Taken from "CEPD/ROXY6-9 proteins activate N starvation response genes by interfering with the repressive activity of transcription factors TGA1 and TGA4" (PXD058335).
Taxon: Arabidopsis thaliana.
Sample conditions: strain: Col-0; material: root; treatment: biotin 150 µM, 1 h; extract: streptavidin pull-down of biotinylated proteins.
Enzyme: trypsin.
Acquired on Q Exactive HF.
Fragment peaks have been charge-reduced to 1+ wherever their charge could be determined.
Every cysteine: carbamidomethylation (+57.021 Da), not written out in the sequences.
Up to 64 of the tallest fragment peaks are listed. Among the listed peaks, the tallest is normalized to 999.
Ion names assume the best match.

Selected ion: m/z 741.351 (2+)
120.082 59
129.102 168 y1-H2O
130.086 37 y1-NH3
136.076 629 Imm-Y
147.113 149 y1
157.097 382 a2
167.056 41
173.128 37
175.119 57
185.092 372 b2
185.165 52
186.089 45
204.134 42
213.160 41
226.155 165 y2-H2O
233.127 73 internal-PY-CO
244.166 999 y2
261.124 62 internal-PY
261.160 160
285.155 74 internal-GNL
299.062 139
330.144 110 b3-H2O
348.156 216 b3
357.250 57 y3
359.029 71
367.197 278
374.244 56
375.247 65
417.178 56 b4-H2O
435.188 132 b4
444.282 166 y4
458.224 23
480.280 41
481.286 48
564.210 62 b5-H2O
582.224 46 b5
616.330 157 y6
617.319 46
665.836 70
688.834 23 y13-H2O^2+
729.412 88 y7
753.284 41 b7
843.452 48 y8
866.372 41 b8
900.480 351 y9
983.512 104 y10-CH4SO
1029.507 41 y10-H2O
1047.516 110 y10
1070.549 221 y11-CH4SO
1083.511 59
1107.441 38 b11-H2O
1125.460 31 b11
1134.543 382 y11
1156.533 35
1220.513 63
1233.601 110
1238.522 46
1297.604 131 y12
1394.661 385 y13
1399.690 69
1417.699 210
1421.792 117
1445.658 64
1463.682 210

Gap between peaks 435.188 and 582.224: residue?
The spacing comes out at 147.036. That corresponds to methionine (M) with oxidation, residue mass 147.035.

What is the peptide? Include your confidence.
1. SPYSM(ox)GNLGDSLPK [99%]

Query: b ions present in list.
b2, b3, b4, b5, b7, b8 and b11.

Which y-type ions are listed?
y1, y2, y3, y4, y6, y7, y8, y9, y10, y11, y12 and y13.